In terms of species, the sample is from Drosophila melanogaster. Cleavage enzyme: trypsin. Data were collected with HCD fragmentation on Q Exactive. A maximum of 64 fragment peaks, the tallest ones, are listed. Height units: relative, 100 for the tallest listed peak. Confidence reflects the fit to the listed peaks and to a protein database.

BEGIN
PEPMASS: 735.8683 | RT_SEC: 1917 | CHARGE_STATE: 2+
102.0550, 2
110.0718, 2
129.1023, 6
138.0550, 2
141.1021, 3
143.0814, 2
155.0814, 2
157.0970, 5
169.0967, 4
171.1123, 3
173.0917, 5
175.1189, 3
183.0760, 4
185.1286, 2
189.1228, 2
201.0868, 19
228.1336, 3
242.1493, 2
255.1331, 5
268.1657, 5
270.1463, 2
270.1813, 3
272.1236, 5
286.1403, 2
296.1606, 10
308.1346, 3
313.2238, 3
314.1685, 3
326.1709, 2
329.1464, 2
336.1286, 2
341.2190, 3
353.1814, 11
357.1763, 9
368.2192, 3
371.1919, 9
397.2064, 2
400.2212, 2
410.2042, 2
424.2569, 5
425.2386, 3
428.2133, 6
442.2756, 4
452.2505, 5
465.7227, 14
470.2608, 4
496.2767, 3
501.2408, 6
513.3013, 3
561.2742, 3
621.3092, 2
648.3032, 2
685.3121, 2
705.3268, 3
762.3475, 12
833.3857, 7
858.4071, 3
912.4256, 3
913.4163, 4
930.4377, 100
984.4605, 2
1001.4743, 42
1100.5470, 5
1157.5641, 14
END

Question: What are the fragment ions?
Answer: a1 (102.06), internal GV-CO (129.10), internal AP-CO (141.10), internal GV (157.10), internal AP (169.10), internal IG (171.11), a2 (173.09), y1 (175.12), b2-H2O (183.08), internal AI (185.13), b2 (201.09), internal GVA (228.13), internal AIG (242.15), internal VAP (268.17), internal IGV (270.18), b3-H2O (296.16), b3 (314.17), internal AIGV (341.22), b4-H2O (353.18), b4 (371.19), b5-H2O (452.25), y12²⁺ (465.72), b5 (470.26), y13²⁺ (501.24), y7 (561.27), y8 (648.30), y9 (705.33), y10 (762.35), y11 (833.39), y12-H2O (912.43), y12-NH3 (913.42), y12 (930.44), y13 (1001.47), y14 (1100.55), y15 (1157.56)

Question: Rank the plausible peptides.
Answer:
1. EAIGVAPAGGSGSGGAGR	0.99

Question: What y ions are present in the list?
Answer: y1, y7, y8, y9, y10, y11, y12, y13, y14 and y15.

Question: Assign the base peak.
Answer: What appears at m/z 930.4377 is y12, namely the last 12 residues (PAGGSGSGGAGR), charge 1+.